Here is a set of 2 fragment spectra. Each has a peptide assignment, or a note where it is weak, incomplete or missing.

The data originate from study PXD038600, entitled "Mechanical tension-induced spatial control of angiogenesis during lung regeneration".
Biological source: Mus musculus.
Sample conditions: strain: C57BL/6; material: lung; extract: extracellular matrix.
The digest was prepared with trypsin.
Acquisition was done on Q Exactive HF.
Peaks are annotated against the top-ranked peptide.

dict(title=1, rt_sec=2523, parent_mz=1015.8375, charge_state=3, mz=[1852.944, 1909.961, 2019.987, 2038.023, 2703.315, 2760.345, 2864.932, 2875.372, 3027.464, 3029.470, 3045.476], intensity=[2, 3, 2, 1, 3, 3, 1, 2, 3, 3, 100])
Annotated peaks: 1852.944 y18 | 1909.961 y19 | 2038.023 y20 | 2703.315 y27 | 2760.345 y28 | 2875.372 y29 | 3045.476 parent
Suggested sequence: GLDGP[Oxidation]P[Oxidation]GPDGLQGP[Oxidation]P[Oxidation]GPP[Oxidation]GTTSVAHGFLITR
P(correct): 10%
Other candidates: GLDGP[Oxidation]P[Oxidation]GPDGLQGPP[Oxidation]GP[Oxidation]P[Oxidation]GTTSVAHGFLITR [10%]; GLDGPP[Oxidation]GP[Oxidation]DGLQGP[Oxidation]P[Oxidation]GPP[Oxidation]GTTSVAHGFLITR [10%]; GLDGPP[Oxidation]GP[Oxidation]DGLQGPP[Oxidation]GP[Oxidation]P[Oxidation]GTTSVAHGFLITR [10%]

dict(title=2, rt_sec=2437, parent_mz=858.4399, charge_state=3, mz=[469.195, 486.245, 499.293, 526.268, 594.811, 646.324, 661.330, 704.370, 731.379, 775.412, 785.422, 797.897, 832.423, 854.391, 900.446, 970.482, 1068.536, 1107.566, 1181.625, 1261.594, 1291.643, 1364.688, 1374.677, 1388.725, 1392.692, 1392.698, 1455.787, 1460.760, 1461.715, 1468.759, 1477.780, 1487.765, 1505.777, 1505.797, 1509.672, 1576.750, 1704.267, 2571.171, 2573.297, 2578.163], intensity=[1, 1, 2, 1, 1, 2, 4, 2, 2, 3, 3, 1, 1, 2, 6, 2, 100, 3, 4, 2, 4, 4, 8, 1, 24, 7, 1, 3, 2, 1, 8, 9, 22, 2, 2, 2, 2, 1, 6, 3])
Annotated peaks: 499.293 y4 | 785.422 y7 | 900.446 y8 | 486.245 y9++ | 1068.536 y10 | 1181.625 y11 | 797.897 y15++ | 775.412 b7 | 1107.566 b10 | 661.330 b12++ | 1392.698 b13 | 1505.777 b14 | 594.811 b11-H2O++ | 1374.677 b13-H2O | 1487.765 b14-H2O | 1364.688 a13 | 1477.780 a14 | 2573.297 parent
Suggested sequence: TKTETITGFQVDAIPAN[Deamidated]GQTPVQR
P(correct): 90%
Elemental formula: C111H181N31O39
Mass error: -6.0 ppm
Backbone bonds with an ion: 10 of 23
Source protein: Fibronectin (Fn1, P11276)